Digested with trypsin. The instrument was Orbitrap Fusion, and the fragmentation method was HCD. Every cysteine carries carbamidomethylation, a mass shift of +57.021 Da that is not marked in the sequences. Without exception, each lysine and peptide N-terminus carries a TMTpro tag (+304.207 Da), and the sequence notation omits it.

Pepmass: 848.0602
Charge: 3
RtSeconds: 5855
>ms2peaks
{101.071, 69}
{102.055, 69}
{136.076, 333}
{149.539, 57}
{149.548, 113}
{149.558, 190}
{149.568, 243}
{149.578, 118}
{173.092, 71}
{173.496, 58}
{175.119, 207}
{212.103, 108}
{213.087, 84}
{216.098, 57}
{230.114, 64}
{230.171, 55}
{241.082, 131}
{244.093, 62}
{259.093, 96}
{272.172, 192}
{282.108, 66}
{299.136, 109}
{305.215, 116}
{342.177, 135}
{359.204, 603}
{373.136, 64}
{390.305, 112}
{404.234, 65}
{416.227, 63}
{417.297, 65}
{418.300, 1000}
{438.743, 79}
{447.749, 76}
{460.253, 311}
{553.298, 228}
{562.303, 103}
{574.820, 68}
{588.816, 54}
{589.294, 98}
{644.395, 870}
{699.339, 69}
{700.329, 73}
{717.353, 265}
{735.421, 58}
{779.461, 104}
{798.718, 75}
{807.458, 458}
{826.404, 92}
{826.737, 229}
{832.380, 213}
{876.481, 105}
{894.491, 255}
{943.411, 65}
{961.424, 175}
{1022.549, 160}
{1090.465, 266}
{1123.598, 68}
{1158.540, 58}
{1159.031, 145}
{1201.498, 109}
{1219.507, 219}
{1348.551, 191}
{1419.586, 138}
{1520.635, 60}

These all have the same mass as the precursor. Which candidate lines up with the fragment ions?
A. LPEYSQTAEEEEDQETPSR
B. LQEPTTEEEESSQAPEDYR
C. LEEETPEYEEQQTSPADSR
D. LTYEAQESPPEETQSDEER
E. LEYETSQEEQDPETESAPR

The answer is A, LPEYSQTAEEEEDQETPSR. Matched fragment ions of the b and y series: 18 for A, 2 for B, 2 for C, 3 for D and 3 for E.

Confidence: confident
Matched peaks: {"418.300": "b1", "644.395": "b3", "359.204": "y3", "807.458": "b4", "136.076": "imm Y", "460.253": "y4", "1090.465": "y9", "717.353": "y6", "894.491": "b5", "1219.507": "y10", "832.380": "y7", "175.119": "y1", "1348.551": "y11", "961.424": "y8", "1022.549": "b6", "1419.586": "y12", "342.177": "y3-NH3", "241.082": "EE-H2O internal", "305.215": "tag ion", "390.305": "a1", "1201.498": "y10-H2O", "212.103": "QT-H2O internal", "876.481": "b5-H2O", "779.461": "a4", "589.294": "y5", "259.093": "EE internal", "700.329": "y6-NH3", "173.092": "TA internal", "699.339": "y6-H2O", "102.055": "imm E", "101.071": "imm Q", "1123.598": "b7", "943.411": "y8-H2O", "373.136": "EDQ internal", "230.114": "QT internal", "244.093": "DQ internal", "1520.635": "y13", "216.098": "SQ internal"}